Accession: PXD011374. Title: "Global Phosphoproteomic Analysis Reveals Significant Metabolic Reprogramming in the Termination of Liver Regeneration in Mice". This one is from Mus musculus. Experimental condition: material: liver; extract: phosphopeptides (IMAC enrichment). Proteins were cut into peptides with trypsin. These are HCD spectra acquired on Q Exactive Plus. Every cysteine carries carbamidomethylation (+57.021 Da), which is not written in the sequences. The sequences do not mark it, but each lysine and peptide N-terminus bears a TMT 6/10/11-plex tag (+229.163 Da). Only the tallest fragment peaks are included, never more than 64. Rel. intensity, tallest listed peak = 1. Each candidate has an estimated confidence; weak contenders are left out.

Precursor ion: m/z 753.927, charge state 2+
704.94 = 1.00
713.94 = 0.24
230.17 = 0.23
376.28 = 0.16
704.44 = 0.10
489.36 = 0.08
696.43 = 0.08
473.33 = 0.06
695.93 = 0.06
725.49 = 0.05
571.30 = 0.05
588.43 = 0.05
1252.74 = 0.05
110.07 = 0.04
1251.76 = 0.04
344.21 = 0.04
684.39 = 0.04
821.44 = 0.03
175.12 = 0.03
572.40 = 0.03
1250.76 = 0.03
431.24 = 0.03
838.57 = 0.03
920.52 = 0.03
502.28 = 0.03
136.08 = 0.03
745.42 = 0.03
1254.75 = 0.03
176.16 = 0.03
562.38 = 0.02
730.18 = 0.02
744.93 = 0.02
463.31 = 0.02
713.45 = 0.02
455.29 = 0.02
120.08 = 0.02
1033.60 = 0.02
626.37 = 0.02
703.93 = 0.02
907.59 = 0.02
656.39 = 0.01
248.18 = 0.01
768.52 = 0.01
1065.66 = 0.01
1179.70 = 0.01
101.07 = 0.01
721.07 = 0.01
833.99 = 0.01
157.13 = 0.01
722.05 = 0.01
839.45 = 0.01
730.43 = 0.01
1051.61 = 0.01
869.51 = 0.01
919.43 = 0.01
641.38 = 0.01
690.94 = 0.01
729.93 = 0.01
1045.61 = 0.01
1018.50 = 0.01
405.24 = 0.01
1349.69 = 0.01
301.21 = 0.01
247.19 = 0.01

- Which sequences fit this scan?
  1. NSAS(ph)LHVLK, 99%

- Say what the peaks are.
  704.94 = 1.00 prec-H3PO4++
713.94 = 0.24 unassigned
230.17 = 0.23 whole tag
376.28 = 0.16 y1+
704.44 = 0.10 unassigned
489.36 = 0.08 y2+
696.43 = 0.08 unassigned
473.33 = 0.06 unassigned
695.93 = 0.06 unassigned
725.49 = 0.05 y4+
571.30 = 0.05 b4-H3PO4+
588.43 = 0.05 y3+
1252.74 = 0.05 unassigned
110.07 = 0.04 imm H
1251.76 = 0.04 unassigned
344.21 = 0.04 b1+
684.39 = 0.04 b5-H3PO4+
821.44 = 0.03 b6-H3PO4+
175.12 = 0.03 unassigned
572.40 = 0.03 unassigned
1250.76 = 0.03 unassigned
431.24 = 0.03 b2+
838.57 = 0.03 y5+
920.52 = 0.03 b7-H3PO4+
502.28 = 0.03 b3+
136.08 = 0.03 unassigned
745.42 = 0.03 prec-NH3++
1254.75 = 0.03 unassigned
176.16 = 0.03 unassigned
562.38 = 0.02 unassigned
730.18 = 0.02 unassigned
744.93 = 0.02 prec-H2O++
463.31 = 0.02 unassigned
713.45 = 0.02 unassigned
455.29 = 0.02 unassigned
120.08 = 0.02 unassigned
1033.60 = 0.02 b8-H3PO4+
626.37 = 0.02 unassigned
703.93 = 0.02 unassigned
907.59 = 0.02 y6-H3PO4+
656.39 = 0.01 unassigned
248.18 = 0.01 unassigned
768.52 = 0.01 unassigned
1065.66 = 0.01 y8-H3PO4+
1179.70 = 0.01 unassigned
101.07 = 0.01 unassigned
721.07 = 0.01 unassigned
833.99 = 0.01 unassigned
157.13 = 0.01 unassigned
722.05 = 0.01 unassigned
839.45 = 0.01 unassigned
730.43 = 0.01 unassigned
1051.61 = 0.01 unassigned
869.51 = 0.01 unassigned
919.43 = 0.01 b6+
641.38 = 0.01 unassigned
690.94 = 0.01 unassigned
729.93 = 0.01 unassigned
1045.61 = 0.01 unassigned
1018.50 = 0.01 b7+
405.24 = 0.01 unassigned
1349.69 = 0.01 unassigned
301.21 = 0.01 unassigned
247.19 = 0.01 unassigned

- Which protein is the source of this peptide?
  Solute carrier organic anion transporter family member 1B2 (Slco1b2, Q9JJL3), residues 287 to 295.

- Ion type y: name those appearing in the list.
  y1, y2, y3, y4 and y5.

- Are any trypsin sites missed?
  Count: 0.